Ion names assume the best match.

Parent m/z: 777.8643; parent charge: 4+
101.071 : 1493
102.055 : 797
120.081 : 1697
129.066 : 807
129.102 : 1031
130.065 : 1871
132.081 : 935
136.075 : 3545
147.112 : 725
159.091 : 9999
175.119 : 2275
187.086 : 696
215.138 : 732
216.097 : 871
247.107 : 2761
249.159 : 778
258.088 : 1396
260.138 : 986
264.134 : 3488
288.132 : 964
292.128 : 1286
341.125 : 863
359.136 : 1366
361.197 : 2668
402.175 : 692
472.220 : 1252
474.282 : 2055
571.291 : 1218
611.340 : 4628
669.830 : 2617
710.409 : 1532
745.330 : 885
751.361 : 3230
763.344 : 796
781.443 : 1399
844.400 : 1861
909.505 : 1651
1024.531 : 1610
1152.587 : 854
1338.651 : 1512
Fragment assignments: {"101.071": "a1", "102.055": "imm. E", "136.075": "imm. Y", "159.091": "imm. W", "175.119": "y1", "215.138": "int TL", "216.097": "int NT", "258.088": "int PC[+57.0215]", "260.138": "int TW-CO", "264.134": "a2", "288.132": "int TW", "292.128": "b2", "341.125": "int PC[+57.0215]T-H2O", "359.136": "int PC[+57.0215]T", "361.197": "y2", "402.175": "int TWN", "472.220": "int PC[+57.0215]TL", "474.282": "y3", "571.291": "int PC[+57.0215]TLV", "611.340": "y4", "669.830": "y11 2+", "710.409": "y5", "745.330": "b6-H2O", "751.361": "y12 2+", "763.344": "b6", "781.443": "y6", "844.400": "y13 2+", "909.505": "y7", "1024.531": "y8", "1152.587": "y9", "1338.651": "y11"}
Putative IDs: {"QYPC[+57.0215]TLVGTWNTWYGEQDQAVHLWR": 0.99}
Matched intensity: 84%
Bonds covered: 14 of 24
Species: Mus musculus
Residues the ladder does not order: Q1-Y2, P3-L6, V7-T12, G15-E16

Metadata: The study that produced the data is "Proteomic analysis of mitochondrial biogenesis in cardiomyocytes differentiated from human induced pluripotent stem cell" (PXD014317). The study covers Homo sapiens and Mus musculus. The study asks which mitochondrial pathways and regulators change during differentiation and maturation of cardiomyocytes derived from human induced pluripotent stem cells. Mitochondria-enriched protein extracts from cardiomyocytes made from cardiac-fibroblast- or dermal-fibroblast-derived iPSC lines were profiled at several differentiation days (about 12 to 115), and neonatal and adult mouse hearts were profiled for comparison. Recorded for this sample: material: heart; time: adult (90 days); extract: mitochondria-enriched protein extract. Proteins were proteolysed with trypsin. Instrument = Q Exactive.